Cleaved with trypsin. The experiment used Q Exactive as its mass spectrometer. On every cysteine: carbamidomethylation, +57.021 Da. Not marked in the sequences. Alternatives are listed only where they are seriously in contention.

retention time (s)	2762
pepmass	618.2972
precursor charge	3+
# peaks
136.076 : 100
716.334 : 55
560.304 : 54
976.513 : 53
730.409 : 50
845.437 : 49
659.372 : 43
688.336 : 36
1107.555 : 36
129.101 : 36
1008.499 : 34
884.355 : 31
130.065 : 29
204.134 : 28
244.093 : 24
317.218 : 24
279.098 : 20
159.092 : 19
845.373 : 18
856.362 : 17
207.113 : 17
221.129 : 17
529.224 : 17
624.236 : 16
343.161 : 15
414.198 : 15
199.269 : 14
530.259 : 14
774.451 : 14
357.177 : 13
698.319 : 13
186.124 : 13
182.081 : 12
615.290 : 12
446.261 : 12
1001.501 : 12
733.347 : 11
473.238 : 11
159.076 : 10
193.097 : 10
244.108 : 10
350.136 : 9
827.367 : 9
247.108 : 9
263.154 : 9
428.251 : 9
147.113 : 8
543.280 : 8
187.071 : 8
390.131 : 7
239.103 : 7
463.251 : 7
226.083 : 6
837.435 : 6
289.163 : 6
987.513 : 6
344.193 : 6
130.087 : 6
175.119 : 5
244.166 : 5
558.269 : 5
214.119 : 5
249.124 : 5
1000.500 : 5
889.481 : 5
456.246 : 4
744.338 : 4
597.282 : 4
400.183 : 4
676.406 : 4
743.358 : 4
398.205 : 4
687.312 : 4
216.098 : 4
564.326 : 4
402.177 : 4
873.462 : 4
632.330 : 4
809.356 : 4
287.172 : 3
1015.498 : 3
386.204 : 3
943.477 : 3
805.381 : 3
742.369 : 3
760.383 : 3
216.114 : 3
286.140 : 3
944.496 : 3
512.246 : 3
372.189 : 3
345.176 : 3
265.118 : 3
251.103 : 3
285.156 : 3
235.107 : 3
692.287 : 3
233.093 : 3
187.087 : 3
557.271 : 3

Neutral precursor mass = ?
Result 1851.870 Da; calc: (m/z − 1.00728) × 3.

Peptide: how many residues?
17 residues.

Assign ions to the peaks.
147.113 is y1, 204.134 is y2, 317.218 is y3, 446.261 is y4, 560.304 is y5, 659.372 is y6, 730.409 is y7, 845.437 is y8, 1008.499 is y9, 159.076 is b2, 287.172 is b3, 344.193 is b4, 473.238 is b5, 530.259 is b6, 716.334 is b7, 845.373 is b8, 129.101 is y1-H2O, 130.087 is y1-NH3, 186.124 is y2-H2O, 428.251 is y4-H2O, 543.280 is y5-NH3, 512.246 is b6-H2O, 698.319 is b7-H2O, 827.367 is b8-H2O, 187.071 is GE internal, 214.119 is VN internal, 216.098 is NE-CO internal, 216.114 is GW-CO internal, 226.083 is NE-H2O internal, 244.093 is NE internal, 244.108 is GW internal, 251.103 is YD-CO internal, 279.098 is YD internal, 285.156 is AVN internal, 286.140 is DAV internal, 343.161 is VNE internal, 350.136 is YDA internal, 357.177 is NEI internal, 372.189 is GKGE internal, 400.183 is DAVN internal, 414.198 is AVNE internal, 456.246 is VNEI internal, 136.076 is imm. Y, 159.092 is imm. W

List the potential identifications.
TGKGEGWEYDAVNEIGK
Posterior probability: 0.99
Likely co-fragmented peptide: KMSDEIIMLR [z=2] - 175.119 is y1, 774.451 is y6, 889.481 is y7, 976.513 is y8, 1107.555 is y9